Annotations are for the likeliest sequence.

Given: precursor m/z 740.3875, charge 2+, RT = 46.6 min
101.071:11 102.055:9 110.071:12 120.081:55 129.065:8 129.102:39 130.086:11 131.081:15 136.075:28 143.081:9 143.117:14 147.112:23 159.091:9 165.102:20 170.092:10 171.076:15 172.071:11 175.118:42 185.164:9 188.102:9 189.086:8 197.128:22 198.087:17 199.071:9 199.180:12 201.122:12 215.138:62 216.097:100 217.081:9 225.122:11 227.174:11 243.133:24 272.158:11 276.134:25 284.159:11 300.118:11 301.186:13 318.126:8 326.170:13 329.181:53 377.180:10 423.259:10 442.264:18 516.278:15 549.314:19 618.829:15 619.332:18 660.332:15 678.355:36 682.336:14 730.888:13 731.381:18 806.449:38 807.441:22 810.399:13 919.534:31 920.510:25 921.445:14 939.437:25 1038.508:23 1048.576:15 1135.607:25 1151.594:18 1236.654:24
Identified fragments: y1 (147.112); y3 (423.259); y6 (682.336); y7 (810.399); y8 (939.437); y9 (1038.508); y10 (1151.594); b2 (216.097); b3 (329.181); b4 (442.264); y1-H2O (129.102); y1-NH3 (130.086); b2-H2O (198.087); a1 (131.081); a2 (188.102); a3 (301.186); precursor-H2O 2+ (731.381); imm. Q (101.071); imm. E (102.055); imm. Y (136.075)
Peptide: (+57.02)-TGLLVEQSGDYIK (medium)
Measured neutral mass: 1478.760 Da

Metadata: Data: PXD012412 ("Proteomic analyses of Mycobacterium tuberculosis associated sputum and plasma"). Species listed for the study: Mycobacterium tuberculosis and Homo sapiens. Conditions of this sample: extract: FASP tryptic digest. Cleaved with trypsin. The peptide ions were fragmented by HCD; the mass spectrometer was Q Exactive.